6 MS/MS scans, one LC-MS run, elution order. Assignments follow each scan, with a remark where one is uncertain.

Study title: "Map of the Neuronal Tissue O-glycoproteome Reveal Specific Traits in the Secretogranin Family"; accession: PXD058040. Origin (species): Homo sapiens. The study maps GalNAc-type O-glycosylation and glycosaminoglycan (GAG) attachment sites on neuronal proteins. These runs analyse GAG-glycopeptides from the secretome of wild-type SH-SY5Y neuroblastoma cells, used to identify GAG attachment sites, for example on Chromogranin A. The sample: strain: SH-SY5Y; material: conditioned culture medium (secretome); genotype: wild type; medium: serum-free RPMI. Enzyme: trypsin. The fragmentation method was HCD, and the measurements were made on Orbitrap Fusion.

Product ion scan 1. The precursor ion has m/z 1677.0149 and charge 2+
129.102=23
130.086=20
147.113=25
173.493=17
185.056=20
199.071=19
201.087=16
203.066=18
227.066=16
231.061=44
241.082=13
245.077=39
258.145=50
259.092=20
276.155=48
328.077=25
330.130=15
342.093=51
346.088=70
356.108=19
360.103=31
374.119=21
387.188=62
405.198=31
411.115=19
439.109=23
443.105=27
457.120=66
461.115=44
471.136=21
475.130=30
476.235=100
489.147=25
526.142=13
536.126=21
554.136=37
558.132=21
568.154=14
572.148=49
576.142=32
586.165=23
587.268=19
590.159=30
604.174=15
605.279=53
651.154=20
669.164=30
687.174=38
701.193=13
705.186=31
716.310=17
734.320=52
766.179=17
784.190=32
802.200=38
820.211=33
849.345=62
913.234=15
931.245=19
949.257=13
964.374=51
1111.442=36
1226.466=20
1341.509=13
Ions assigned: 147.113 y1; 276.155 y2; 405.198 y3; 476.235 y4; 605.279 y5; 734.320 y6; 849.345 y7; 964.374 y8; 1111.442 y9; 1226.466 y10; 245.077 b2; 360.103 b3; 475.130 b4; 590.159 b5; 705.186 b6; 820.211 b7; 949.257 b8; 129.102 y1-H2O; 130.086 y1-NH3; 258.145 y2-H2O; 387.188 y3-H2O; 587.268 y5-H2O; 716.310 y6-H2O; 227.066 b2-H2O; 342.093 b3-H2O; 457.120 b4-H2O; 572.148 b5-H2O; 687.174 b6-H2O; 802.200 b7-H2O; 931.245 b8-H2O; 201.087 internal EA; 203.066 internal DD-CO; 231.061 internal DD; 241.082 internal EE-H2O; 259.092 internal EE; 330.130 internal EEA; 346.088 internal DDD; 356.108 internal DEE-H2O; 374.119 internal DEE; 461.115 internal DDDD; 489.147 internal DDEE
Likeliest peptide: EDDDDDDEEDDDEDDDDDDFDDEEAEEK
Estimated confidence: 99%
Modified residues: none
Mass error: +1.6 ppm
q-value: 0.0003
Protein's organism: Homo sapiens
Measured neutral mass: 3352.015 Da
Specificity: one end was not made by the enzyme
Stretches of unproven order: E1-D2, E9-D18

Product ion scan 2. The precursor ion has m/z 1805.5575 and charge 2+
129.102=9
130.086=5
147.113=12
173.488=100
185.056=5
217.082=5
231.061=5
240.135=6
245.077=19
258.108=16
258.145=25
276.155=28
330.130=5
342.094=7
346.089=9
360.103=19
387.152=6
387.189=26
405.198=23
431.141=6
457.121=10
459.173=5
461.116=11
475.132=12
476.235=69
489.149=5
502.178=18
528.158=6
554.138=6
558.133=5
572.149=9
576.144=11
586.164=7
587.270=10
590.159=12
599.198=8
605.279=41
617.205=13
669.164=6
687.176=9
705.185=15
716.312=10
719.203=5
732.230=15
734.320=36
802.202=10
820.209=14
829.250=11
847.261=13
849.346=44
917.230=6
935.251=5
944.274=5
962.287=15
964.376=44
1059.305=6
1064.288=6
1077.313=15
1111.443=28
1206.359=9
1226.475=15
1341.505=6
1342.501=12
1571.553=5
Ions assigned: 147.113 y1; 276.155 y2; 405.198 y3; 476.235 y4; 605.279 y5; 734.320 y6; 849.346 y7; 964.376 y8; 1111.443 y9; 1226.475 y10; 1341.505 y11; 1571.553 y13; 258.108 b3; 387.152 b4; 502.178 b5; 617.205 b6; 732.230 b7; 847.261 b8; 962.287 b9; 1077.313 b10; 1206.359 b11; 129.102 y1-H2O; 130.086 y1-NH3; 258.145 y2-H2O; 387.189 y3-H2O; 587.270 y5-H2O; 716.312 y6-H2O; 599.198 b6-H2O; 829.250 b8-H2O; 944.274 b9-H2O; 1059.305 b10-H2O; 217.082 internal DE-CO; 231.061 internal DD; 245.077 internal DE; 330.130 internal EEA; 342.094 internal DED-H2O; 346.089 internal DDD; 360.103 internal DED; 431.141 internal ADED; 459.173 internal EEAE; 461.116 internal DDDD; 475.132 internal DEDD; 489.149 internal DDEE
Likeliest peptide: AADEDDDDDDEEDDDEDDDDDDFDDEEAEEK
Estimated confidence: 99%
Modified residues: none
Mass error: -2.9 ppm
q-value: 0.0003
Protein's organism: Homo sapiens
Measured neutral mass: 3609.100 Da
Specificity: one end was not made by the enzyme
Stretches of unproven order: A1-D3, E12-D18

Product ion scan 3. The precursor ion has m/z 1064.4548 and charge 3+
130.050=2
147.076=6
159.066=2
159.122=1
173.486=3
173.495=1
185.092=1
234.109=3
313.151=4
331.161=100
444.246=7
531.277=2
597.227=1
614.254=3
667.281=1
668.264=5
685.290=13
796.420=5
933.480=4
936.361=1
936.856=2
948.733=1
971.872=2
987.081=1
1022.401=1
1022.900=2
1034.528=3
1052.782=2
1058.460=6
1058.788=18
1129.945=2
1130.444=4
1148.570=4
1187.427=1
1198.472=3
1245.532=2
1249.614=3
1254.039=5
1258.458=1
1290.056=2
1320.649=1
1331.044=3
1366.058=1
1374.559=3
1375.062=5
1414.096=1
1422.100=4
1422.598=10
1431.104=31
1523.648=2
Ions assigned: 147.076 y1; 234.109 y2; 331.161 y3; 444.246 y4; 531.277 y5; 796.420 y8; 933.480 y9; 1034.528 y10; 1148.570 y11; 1249.614 y12; 1320.649 y13; 1254.039 y23++; 614.254 b6; 685.290 b7; 1198.472 b22++; 1331.044 b25++; 1374.559 b26++; 1431.104 b27++; 130.050 y1-NH3; 313.151 y3-H2O; 1245.532 y23-NH3++; 597.227 b6-NH3; 667.281 b7-H2O; 668.264 b7-NH3; 1366.058 b26-NH3++; 1422.100 b27-H2O++; 1422.598 b27-NH3++; 1058.460 p-H2O+++; 1058.788 p-NH3+++; 185.092 internal PS; 1375.062 b26++ iso1
Likeliest peptide: AEGNNQAPGEEEEEEEEATNTHPPASLPSQ
Estimated confidence: 90%
Modified residues: none
Mass error: -0.7 ppm
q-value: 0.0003
Protein's organism: Homo sapiens
Measured neutral mass: 3190.343 Da
Specificity: one end was not made by the enzyme
Stretches of unproven order: A1-Q6, P8-E17, P23-A25

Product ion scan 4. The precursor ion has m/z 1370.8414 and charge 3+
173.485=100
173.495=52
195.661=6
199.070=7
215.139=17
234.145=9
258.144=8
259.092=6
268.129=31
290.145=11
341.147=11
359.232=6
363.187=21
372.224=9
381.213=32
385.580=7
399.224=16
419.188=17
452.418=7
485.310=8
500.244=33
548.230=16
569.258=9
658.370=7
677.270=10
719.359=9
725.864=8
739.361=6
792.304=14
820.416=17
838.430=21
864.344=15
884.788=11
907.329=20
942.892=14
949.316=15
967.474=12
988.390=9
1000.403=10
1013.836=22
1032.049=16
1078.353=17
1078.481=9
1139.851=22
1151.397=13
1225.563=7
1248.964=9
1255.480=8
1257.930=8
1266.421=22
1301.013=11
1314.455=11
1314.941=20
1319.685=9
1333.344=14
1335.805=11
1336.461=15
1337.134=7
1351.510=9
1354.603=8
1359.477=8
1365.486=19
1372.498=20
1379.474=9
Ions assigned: 290.145 y2; 419.188 y3; 548.230 y4; 677.270 y5; 792.304 y6; 907.329 y7; 1151.397 y9; 1266.421 y10; 884.788 y14++; 949.316 y15++; 1013.836 y16++; 1078.353 y17++; 399.224 b3; 739.361 b6; 838.430 b7; 967.474 b8; 1225.563 b10; 1354.603 b11; 268.129 b2-H2O; 381.213 b3-H2O; 820.416 b7-H2O; 258.144 a2; 341.147 internal PDQ; 569.258 internal PDQVE
Likeliest peptide: (+57.02)-EVLPDQVEEEEENDDQEEEEEDEDDEDDEEEDR
Estimated confidence: 50%
Not ruled out: E(+57.02)VLPDQVEEEEENDDQEEEEEDEDDEDDEEEDR, probability 15%
Measured neutral mass: 4109.502 Da

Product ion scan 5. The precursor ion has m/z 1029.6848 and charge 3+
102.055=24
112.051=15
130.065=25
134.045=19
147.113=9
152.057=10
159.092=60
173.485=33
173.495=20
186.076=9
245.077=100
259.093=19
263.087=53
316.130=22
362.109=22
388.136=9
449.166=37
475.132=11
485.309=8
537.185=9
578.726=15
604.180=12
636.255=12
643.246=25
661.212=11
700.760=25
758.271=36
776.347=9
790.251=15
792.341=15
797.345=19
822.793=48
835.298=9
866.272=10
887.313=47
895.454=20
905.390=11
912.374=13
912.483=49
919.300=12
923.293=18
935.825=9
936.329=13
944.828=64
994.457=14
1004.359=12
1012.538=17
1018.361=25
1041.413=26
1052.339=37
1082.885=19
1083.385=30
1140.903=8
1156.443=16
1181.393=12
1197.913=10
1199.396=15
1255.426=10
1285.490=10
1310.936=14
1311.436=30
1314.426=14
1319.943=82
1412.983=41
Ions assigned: 134.045 y1; 263.087 y2; 449.166 y3; 923.293 y7; 1052.339 y8; 1199.396 y9; 1314.426 y10; 797.345 b7; 912.374 b8; 1041.413 b9; 1156.443 b10; 578.726 b10++; 1285.490 b11; 643.246 b11++; 700.760 b12++; 758.271 b13++; 822.793 b14++; 887.313 b15++; 944.828 b16++; 1018.361 b17++; 1082.885 b18++; 1197.913 b20++; 1255.426 b21++; 1319.943 b22++; 1412.983 b23++; 245.077 y2-H2O; 790.251 y6-H2O; 1181.393 y9-H2O; 935.825 b16-H2O++; 1310.936 b22-H2O++; 259.093 internal EE; 316.130 internal EW; 475.132 internal DEDD; 102.055 immonium E; 159.092 immonium W; 936.329 b16-H2O++ iso1; 1083.385 b18++ iso1; 1311.436 b22-H2O++ iso1
Likeliest peptide: AIH(+57.02)SSDEDEDEDDEEDFEDDDEWED
Estimated confidence: 45%
Not ruled out: AIHSSDE(+57.02)DEDEDDEEDFEDDDEWED, probability 5%; AIHSSD(+57.02)EDEDEDDEEDFEDDDEWED, probability 5%
Measured neutral mass: 3086.033 Da

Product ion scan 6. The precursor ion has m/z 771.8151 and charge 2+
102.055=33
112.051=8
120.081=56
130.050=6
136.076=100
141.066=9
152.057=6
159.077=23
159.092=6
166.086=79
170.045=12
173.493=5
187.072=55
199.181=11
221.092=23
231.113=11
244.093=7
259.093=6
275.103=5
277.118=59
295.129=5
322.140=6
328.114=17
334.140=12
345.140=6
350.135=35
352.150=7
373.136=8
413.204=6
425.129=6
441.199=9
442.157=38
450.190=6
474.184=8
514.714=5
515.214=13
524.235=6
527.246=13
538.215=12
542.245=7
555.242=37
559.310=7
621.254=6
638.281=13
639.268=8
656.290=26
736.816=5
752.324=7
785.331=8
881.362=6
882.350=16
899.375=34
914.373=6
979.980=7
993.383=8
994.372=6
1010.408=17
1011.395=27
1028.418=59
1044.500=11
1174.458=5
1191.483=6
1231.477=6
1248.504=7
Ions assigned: 166.086 y1; 295.129 y2; 352.150 y3; 515.214 y4; 442.157 b4; 555.242 b5; 656.290 b6; 899.375 b8; 1028.418 b9; 1191.483 b10; 1248.504 b11; 277.118 y2-H2O; 334.140 y3-H2O; 425.129 b4-NH3; 538.215 b5-NH3; 638.281 b6-H2O; 639.268 b6-NH3; 752.324 b7-H2O; 881.362 b8-H2O; 882.350 b8-NH3; 1010.408 b9-H2O; 1011.395 b9-NH3; 1174.458 b10-NH3; 1231.477 b11-NH3; 527.246 a5; 159.077 internal GE-CO; 187.072 internal GE; 221.092 internal YG; 244.093 internal NE; 259.093 internal EE; 328.114 internal PDD; 345.140 internal TNE; 350.135 internal EYG; 373.136 internal NEE; 441.199 internal PDDI; 474.184 internal TNEE; 542.245 internal PDDIT; 102.055 immonium E; 120.081 immonium F; 136.076 immonium Y
Likeliest peptide: NPDDITNEEYGEF
Estimated confidence: 99%
Modified residues: none
Mass error: -0.1 ppm
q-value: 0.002
Measured neutral mass: 1541.616 Da
Specificity: one end was not made by the enzyme
Stretches of unproven order: N1-D4, N7-E8